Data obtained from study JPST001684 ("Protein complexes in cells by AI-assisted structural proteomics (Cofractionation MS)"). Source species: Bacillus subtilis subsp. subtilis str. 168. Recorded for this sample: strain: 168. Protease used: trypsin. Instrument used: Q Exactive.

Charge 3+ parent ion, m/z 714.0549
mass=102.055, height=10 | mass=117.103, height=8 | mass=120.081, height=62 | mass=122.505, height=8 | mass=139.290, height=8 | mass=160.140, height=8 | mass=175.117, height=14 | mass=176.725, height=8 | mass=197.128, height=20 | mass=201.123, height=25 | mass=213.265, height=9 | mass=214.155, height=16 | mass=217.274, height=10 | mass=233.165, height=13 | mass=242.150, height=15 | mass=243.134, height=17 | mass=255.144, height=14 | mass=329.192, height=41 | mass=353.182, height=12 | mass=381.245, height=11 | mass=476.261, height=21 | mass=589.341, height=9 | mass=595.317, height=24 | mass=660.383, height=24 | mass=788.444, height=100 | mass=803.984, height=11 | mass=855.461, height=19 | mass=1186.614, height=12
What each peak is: {"175.117": "y1 +R", "329.192": "y3 +GP", "476.261": "y4 +F", "589.341": "y5 +I", "660.383": "y6 +A", "788.444": "y7 +Q", "1186.614": "y11", "242.150": "b2 +QL", "855.461": "b9", "255.144": "y2-NH3", "353.182": "b4-NH3", "595.317": "b7-H2O", "214.155": "a2", "243.134": "int. LE", "102.055": "imm E", "120.081": "imm F"}
Best hit: QLGASGVLEVGNNIQAIFGPR
Reliability: 0.90
PTMs: none
Theoretical neutral mass: 2139.1437 Da
Mass error: -0.4 ppm
Explained intensity: 75%
Bonds covered: 9 of 20